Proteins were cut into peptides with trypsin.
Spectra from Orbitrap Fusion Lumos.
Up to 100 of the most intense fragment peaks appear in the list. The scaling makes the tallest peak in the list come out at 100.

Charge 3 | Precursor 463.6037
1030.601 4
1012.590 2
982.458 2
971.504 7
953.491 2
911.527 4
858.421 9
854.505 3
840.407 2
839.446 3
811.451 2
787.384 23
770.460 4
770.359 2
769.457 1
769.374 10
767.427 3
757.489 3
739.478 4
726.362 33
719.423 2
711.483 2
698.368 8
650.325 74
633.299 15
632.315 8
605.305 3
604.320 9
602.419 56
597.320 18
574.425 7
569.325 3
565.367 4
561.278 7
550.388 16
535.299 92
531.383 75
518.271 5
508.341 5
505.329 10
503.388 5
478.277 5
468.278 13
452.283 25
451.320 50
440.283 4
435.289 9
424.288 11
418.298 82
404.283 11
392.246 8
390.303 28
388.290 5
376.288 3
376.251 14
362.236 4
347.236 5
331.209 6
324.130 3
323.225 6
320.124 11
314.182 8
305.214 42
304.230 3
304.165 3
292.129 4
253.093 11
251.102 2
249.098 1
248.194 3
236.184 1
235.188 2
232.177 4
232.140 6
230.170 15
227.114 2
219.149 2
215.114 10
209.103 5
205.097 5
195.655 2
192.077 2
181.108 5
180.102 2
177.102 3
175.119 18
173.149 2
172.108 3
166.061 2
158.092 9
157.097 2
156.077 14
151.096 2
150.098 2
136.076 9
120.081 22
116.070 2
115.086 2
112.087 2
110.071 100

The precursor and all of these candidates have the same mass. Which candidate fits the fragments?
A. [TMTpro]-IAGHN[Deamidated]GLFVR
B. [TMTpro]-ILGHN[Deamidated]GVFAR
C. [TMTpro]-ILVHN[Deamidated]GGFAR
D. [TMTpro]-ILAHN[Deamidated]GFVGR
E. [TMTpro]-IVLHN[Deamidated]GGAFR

Result: D, [TMTpro]-ILAHN[Deamidated]GFVGR.

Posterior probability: 99%
Fragment assignments:
110.071	immonium H
112.087	immonium R-NH3
120.081	immonium F
157.097	int. VG
158.092	y1-NH3
175.119	y1
177.102	int. GF-CO
181.108	int. AH-CO
205.097	int. GF
209.103	int. AH
215.114	y2-NH3
232.140	y2
253.093	int. HN[Deamidated]
304.165	int. GFV
305.214	whole tag
314.182	y3-NH3
320.124	int. N[Deamidated]GF
324.130	int. AHN[Deamidated]
331.209	y3
390.303	a1
418.298	b1
478.277	y4
503.388	a2
518.271	y5-NH3
531.383	b2
535.299	y5
574.425	a3
602.419	b3
633.299	y6-NH3
650.325	y6
711.483	a4
739.478	b4
770.359	y7-NH3
787.384	y7
854.505	b5
858.421	y8
911.527	b6
971.504	y9